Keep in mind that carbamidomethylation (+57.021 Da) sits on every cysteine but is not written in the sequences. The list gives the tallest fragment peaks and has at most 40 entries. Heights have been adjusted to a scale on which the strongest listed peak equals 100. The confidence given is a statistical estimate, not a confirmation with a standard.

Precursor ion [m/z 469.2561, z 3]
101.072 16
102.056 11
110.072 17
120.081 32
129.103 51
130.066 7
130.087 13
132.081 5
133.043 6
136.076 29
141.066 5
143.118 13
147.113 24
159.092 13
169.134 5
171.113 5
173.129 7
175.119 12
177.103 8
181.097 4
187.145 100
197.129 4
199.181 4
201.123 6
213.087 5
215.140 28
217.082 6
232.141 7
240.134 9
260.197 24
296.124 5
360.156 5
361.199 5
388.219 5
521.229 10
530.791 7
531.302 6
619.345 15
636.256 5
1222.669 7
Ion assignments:
ion	m/z
y3^2+	187.145
y1-H2O	129.103
y2	260.197
y1	147.113
immonium H	110.072
y1-NH3	130.087
immonium E	102.056
b2-H2O	240.134
y8^2+	531.302
ID: KESEEHHRLIK (high, 90%)
Formula: C60H100N20O19
Monoisotopic mass: 1404.7474 Da
Mass error: -0.6 ppm
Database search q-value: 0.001
Protein: Cilia-and flagella-associated protein 96 (Cfap96, Q3U1D9)
Position in protein: 179-189
Organism: Mus musculus

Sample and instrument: Source species: Mus musculus. Sample details: strain: NOD; material: pancreatic islets. Proteins were proteolysed with trypsin. Mass spectrometer used: timsTOF. The software merged each recognised isotope cluster into one peak at charge 1.